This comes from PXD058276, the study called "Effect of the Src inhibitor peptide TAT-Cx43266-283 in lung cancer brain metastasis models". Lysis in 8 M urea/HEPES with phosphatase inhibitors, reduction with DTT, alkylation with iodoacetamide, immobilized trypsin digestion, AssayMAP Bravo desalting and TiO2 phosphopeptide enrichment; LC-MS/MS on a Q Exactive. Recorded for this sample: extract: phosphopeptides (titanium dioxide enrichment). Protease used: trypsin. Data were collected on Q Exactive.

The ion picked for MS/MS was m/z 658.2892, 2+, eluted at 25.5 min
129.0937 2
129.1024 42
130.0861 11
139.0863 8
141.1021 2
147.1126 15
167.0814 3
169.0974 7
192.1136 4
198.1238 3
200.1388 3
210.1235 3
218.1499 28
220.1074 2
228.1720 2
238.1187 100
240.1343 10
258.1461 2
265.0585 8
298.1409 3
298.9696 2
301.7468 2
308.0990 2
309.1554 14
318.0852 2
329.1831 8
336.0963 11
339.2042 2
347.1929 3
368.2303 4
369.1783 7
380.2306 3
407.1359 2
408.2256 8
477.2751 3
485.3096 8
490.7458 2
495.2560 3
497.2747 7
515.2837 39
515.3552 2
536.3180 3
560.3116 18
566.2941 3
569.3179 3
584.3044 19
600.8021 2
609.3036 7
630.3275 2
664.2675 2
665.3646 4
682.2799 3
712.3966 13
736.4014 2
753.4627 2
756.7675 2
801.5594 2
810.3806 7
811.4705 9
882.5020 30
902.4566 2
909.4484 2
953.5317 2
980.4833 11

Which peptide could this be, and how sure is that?
S[Phospho]PAAVKS[Phospho]PAEAK (firm)

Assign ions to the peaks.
[(147.1126, "y1+"), (218.1499, "y2+"), (347.1929, "y3+"), (515.2837, "y5+"), (682.2799, "y6+"), (810.3806, "y7+"), (909.4484, "y8+"), (980.4833, "y9+"), (490.7458, "y9++"), (265.0585, "b2+"), (336.0963, "b3+"), (407.1359, "b4+"), (129.1024, "y1-H2O+"), (130.0861, "y1-NH3+"), (200.1388, "y2-H2O+"), (329.1831, "y3-H2O+"), (497.2747, "y5-H2O+"), (584.3044, "y6-H3PO4+"), (664.2675, "y6-H2O+"), (712.3966, "y7-H3PO4+"), (811.4705, "y8-H3PO4+"), (882.5020, "y9-H3PO4+"), (953.5317, "y10-H3PO4+"), (477.2751, "y10-H3PO4++"), (167.0814, "b2-H3PO4+"), (238.1187, "b3-H3PO4+"), (318.0852, "b3-H2O+"), (309.1554, "b4-H3PO4+"), (408.2256, "b5-H3PO4+"), (536.3180, "b6-H3PO4+"), (308.0990, "a3+"), (609.3036, "parent-H3PO4++"), (141.1021, "internal-PA-CO"), (169.0974, "internal-PA"), (228.1720, "internal-VK"), (240.1343, "internal-PAA"), (298.1409, "internal-PAE"), (339.2042, "internal-PAAV"), (369.1783, "internal-PAEA")]

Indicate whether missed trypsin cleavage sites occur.
Missed cleavage count: 1; located after K6.